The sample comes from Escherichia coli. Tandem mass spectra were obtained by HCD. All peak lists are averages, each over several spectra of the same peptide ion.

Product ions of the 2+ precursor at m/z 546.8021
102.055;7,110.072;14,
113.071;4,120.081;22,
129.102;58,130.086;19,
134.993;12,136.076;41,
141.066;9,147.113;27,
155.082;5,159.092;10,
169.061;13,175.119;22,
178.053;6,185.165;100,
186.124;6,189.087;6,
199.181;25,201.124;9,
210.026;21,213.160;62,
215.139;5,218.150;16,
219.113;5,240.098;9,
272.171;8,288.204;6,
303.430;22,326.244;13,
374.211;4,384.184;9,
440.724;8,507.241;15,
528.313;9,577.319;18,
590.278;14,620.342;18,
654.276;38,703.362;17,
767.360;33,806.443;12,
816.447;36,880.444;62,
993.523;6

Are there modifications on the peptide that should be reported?
Yes, it is modified: oxidation on M5.

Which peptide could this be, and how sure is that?
VILIM(+15.99)SSDAK
Match probability: 0.99
Other candidates: n/a

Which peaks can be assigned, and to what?
129.10 = y1-H2O, 130.09 = y1-NH3, 147.11 = y1, 185.17 = a2, 201.12 = y2-NH3, 213.16 = b2, 218.15 = y2, 326.24 = b3, 374.21 = int(LIM(+15.99)), 384.18 = y7 2+, 440.72 = y8 2+, 507.24 = y5, 590.28 = y6-CH4SO, 654.28 = y6, 703.36 = y7-CH4SO, 767.36 = y7, 816.45 = y8-CH4SO, 880.44 = y8, 993.52 = y9